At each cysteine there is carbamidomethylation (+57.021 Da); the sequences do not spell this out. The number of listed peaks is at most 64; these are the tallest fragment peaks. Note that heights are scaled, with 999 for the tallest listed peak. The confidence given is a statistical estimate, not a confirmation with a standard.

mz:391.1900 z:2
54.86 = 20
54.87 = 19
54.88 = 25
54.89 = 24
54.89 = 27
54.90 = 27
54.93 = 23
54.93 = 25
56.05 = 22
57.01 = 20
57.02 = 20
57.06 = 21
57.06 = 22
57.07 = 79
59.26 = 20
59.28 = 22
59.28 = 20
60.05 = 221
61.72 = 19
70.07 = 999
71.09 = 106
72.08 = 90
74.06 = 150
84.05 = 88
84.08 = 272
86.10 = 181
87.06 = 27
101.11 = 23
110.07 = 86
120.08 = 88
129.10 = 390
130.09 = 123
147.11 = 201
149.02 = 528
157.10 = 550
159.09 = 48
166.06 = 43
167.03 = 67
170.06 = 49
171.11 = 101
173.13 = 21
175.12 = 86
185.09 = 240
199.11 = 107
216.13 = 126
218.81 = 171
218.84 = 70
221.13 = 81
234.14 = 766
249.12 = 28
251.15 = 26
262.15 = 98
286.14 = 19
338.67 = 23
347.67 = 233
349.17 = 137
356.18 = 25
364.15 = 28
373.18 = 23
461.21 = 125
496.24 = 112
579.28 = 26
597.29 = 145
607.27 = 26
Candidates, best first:
#1 SPTFDSK - 99%
Modified residues: none | Chemical formula: C34H52N8O13 | Monoisotopic mass: 780.3654 Da | Matched intensity: 70% | Bonds covered: 6 of 6 | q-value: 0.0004 | Protein match: PDZ and LIM domain protein Zasp (Zasp52, A1ZA47)
Peaks accounted for: {"60.05": "a(1)", "70.07": "Imm-P", "74.06": "Imm-T", "84.08": "Imm-K-NH3", "101.11": "Imm-K", "120.08": "Imm-F", "129.10": "y(1)-H2O", "130.09": "y(1)-NH3", "147.11": "y(1)", "157.10": "a(2)", "171.11": "PT-CO internal", "185.09": "b(2)", "199.11": "PT internal", "216.13": "y(2)-H2O", "221.13": "TF-CO internal", "234.14": "y(2)", "249.12": "TF internal", "286.14": "b(3)", "338.67": "y(6)-H2O++", "347.67": "y(6)++", "349.17": "y(3)", "364.15": "TFD internal", "461.21": "PTFD internal", "496.24": "y(4)", "579.28": "y(5)-H2O", "597.29": "y(5)"}

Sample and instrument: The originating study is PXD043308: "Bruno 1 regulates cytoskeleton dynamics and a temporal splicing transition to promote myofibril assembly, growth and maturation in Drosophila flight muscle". The material is from Drosophila melanogaster. The sample: material: flight muscle. Proteins were subjected to digestion with trypsin. Mass spectrometer Q Exactive HF, fragmentation HCD.